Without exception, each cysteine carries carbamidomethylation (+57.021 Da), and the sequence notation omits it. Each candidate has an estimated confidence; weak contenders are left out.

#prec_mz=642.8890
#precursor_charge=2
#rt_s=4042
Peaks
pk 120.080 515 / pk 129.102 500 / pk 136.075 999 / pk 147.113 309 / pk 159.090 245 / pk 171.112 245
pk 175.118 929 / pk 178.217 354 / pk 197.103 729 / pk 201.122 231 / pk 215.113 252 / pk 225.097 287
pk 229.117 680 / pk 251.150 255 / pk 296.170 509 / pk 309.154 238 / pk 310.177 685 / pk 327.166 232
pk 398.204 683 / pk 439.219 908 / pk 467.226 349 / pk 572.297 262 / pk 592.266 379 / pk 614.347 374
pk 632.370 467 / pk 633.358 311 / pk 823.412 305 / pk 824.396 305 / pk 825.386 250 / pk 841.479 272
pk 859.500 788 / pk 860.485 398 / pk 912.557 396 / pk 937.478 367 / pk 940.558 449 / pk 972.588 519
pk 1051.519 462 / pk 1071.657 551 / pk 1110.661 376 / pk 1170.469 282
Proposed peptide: GRVINITSVLGR
Confidence in the match: 99%
Chemical formula: C55H101N19O16; Calculated mass: 1283.7674 Da; Matched intensity: 35%; Bonds covered: 7 of 11; Protein's organism: Homo sapiens; Order not shown by the fragments: G1-R2, N5-I6, T7-S8, L10-G11
Marked peaks: 175.118: y1, 197.103: b2-NH3, 215.113: y2-NH3, 296.170: b3-NH3, 632.370: y6, 841.479: b8, 859.500: y8, 912.557: a9, 940.558: b9, 972.588: y9, 1071.657: y10, 1110.661: b11

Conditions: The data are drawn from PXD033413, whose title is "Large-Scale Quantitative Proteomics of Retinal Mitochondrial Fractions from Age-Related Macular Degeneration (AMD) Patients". The sample comes from Homo sapiens. Sample details: material: retinal pigment epithelium, organelle-enriched fraction; clinical group: early AMD (Minnesota Grading System stage 2). The proteins were cleaved with trypsin. Acquisition was done on Orbitrap Fusion Lumos.